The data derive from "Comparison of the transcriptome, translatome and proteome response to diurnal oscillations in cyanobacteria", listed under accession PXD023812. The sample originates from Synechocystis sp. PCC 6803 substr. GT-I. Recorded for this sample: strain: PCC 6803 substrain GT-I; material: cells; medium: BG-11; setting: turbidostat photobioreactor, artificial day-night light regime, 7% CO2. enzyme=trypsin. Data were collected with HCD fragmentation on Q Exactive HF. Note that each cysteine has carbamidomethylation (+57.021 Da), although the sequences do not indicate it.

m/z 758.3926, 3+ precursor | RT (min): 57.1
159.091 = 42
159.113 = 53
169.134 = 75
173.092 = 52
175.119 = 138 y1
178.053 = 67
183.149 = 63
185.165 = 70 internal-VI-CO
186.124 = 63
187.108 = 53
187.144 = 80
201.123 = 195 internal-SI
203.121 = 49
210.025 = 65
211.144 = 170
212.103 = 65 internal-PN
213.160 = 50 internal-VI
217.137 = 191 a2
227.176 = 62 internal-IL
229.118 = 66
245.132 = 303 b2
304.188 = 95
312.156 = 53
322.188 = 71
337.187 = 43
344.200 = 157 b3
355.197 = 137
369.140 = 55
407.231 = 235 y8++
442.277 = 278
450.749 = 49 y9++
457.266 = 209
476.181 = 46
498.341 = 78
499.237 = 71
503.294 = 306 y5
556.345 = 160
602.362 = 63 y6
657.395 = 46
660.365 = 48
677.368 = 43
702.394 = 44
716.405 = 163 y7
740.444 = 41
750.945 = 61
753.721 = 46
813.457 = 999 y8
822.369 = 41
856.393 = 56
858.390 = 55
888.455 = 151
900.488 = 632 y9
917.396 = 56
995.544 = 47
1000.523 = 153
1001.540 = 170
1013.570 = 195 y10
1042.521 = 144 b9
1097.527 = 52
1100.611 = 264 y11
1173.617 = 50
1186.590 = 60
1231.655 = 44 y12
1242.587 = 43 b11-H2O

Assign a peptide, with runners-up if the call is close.
LMVILNDNEMSISPNVGAISR [99%]

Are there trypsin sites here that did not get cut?
None.